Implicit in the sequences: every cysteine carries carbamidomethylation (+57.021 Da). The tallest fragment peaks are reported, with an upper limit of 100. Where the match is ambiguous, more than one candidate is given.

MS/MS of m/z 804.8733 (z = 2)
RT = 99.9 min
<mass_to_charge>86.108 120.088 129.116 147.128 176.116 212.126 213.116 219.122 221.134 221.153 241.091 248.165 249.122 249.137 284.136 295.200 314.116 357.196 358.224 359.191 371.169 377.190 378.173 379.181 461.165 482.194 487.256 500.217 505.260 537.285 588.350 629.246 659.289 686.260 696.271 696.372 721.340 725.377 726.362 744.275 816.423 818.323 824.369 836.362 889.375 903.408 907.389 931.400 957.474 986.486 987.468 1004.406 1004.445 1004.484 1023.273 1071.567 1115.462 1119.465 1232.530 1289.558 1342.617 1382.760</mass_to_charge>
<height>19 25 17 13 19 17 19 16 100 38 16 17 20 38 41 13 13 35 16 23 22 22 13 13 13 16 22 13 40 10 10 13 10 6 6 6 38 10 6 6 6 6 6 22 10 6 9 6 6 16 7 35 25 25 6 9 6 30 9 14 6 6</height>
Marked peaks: y2 = 248.17 | b2 = 249.12 | y3-NH3 = 359.19 | y4-H2O = 487.26 | y4 = 505.26 | y6 = 721.34 | y7 = 836.36 | y8-H2O = 889.38 | y8 = 907.39 | y9 = 1004.45 | y10 = 1119.47 | y13-H2O = 1342.62
Top candidate: TFAGIDPADSEEQTK - 99%
Chemical formula: C68H105N17O28 | Theoretical neutral mass: 1607.7315 Da | Precursor error: +0.3 ppm | Species: Helicobacter pylori | Measured neutral mass: 1607.732 Da | Termini: one end was not made by the enzyme | Order taken from the database: T1-F2, A3-I5, S10-E11, E12-Q13, T14-K15

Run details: Sample conditions: organism: Helicobacter pylori. The protease used was trypsin.